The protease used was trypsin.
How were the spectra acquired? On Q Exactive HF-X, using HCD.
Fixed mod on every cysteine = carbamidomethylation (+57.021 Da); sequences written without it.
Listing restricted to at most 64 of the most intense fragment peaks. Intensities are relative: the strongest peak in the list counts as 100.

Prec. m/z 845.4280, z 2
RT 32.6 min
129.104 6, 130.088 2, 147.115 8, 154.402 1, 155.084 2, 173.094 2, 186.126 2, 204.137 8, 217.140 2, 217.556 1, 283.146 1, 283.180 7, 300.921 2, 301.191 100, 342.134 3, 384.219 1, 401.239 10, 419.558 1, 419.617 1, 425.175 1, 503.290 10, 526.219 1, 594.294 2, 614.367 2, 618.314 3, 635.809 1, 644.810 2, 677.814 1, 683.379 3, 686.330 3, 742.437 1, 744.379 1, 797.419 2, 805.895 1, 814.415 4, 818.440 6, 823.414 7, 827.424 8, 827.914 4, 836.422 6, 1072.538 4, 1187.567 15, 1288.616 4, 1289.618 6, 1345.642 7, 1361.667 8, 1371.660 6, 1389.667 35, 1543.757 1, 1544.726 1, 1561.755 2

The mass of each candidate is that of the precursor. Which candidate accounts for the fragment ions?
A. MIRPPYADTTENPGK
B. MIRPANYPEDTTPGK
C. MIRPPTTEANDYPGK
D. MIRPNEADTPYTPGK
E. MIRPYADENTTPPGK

Answer: B
A count of matched b and y ions gives 6 for A, 12 for B, 7 for C, 8 for D and 6 for E.

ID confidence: 99%
Marked peaks:
y1-H2O: 129.104
y1-NH3: 130.088
y1: 147.115
internal PG: 155.084
y2-H2O: 186.126
y2: 204.137
a2: 217.140
internal PAN: 283.146
y3-H2O: 283.180
y3: 301.191
internal PED: 342.134
b3: 401.239
y5: 503.290
y6: 618.314
b11-H2O++: 635.809
b11++: 644.810
b6: 683.379
b12-H2O++: 686.330
precursor-H2O++: 836.422
b9: 1072.538
b10: 1187.567
b11: 1288.616
y12: 1289.618
a12: 1361.667
b12-H2O: 1371.660
b12: 1389.667